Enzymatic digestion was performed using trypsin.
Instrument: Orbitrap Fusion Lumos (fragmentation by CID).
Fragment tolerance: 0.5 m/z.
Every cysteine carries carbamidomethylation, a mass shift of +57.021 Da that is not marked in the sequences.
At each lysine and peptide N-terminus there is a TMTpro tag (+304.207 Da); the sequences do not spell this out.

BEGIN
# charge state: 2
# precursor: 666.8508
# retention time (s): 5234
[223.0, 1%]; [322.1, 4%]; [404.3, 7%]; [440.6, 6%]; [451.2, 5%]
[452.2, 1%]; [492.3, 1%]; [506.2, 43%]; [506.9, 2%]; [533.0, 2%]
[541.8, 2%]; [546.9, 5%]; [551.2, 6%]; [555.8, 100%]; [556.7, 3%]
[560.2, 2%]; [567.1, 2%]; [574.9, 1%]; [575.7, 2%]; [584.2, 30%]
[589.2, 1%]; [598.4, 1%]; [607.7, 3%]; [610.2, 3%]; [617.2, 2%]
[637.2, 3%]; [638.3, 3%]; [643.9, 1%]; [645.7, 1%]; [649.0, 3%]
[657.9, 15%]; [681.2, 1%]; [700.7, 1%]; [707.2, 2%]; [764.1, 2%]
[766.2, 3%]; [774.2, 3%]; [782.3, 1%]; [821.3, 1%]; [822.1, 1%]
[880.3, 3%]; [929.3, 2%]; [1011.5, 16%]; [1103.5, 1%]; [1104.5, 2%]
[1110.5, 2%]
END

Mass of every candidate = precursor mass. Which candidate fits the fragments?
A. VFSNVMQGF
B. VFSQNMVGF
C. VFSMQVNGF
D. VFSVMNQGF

VFSQNMVGF, option B. Matched b and y ions stand at 7 for A, 12 for B, 7 for C and 7 for D.

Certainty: 0.99
Matched peaks: 322.1 -> y3+; 404.3 -> b1+; 551.2 -> b2+; 610.2 -> a3+; 657.9 -> p-H2O++; 764.1 -> y7-H2O+; 766.2 -> b4+; 880.3 -> b5+; 1011.5 -> b6+; 1110.5 -> b7+